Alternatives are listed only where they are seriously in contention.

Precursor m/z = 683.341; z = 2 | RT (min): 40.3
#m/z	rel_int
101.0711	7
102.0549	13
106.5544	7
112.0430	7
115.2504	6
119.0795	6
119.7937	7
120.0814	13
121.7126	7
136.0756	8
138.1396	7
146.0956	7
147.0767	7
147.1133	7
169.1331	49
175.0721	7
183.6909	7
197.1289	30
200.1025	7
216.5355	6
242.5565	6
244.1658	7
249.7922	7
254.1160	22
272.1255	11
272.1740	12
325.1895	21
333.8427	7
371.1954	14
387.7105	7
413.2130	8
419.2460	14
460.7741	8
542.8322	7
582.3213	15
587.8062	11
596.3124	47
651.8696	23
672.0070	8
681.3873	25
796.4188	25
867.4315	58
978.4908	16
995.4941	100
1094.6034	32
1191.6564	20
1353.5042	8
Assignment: SSPVQADVYFPR
Posterior probability: 99%
Elemental formula: C62H92N16O19
Backbone bonds with an ion: 6 of 11
Neutral mass: 1364.667 Da
Ion assignments: 101.0711: imm Q, 120.0814: imm F, 136.0756: imm Y, 147.0767: a2, 169.1331: PV-28 internal, 175.0721: b2, 197.1289: PV internal, 200.1025: QA internal, 254.1160: b3-18, 272.1255: b3, 272.1740: y2, 325.1895: PVQ internal, 371.1954: b4, 419.2460: y3, 587.8062: y10-17^2+, 596.3124: y10^2+, 867.4315: y7, 995.4941: y8

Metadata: Sample from Homo sapiens. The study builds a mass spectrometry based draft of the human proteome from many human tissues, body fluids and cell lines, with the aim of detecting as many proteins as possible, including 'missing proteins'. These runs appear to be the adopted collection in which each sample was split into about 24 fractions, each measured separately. Frag. method: HCD.